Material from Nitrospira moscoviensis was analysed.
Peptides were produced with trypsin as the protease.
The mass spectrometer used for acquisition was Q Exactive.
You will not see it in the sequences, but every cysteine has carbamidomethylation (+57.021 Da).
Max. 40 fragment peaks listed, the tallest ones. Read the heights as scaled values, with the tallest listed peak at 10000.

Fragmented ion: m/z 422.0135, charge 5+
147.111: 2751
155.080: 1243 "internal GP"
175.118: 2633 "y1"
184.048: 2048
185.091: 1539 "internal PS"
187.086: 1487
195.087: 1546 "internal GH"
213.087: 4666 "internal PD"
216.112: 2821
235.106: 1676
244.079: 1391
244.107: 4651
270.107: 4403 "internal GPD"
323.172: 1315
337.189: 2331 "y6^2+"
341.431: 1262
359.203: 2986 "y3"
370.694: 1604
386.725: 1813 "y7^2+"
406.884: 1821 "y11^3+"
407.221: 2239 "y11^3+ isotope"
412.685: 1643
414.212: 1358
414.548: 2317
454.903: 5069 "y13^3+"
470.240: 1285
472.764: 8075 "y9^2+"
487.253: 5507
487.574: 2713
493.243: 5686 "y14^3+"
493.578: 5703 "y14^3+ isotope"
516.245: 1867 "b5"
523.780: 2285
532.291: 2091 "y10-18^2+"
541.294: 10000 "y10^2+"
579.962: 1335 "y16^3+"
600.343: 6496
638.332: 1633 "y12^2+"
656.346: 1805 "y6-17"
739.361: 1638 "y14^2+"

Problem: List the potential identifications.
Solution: {"VGPDFIDSGHHTAVTGRPSR": "very strong, 99%"}

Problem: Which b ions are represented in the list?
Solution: b5.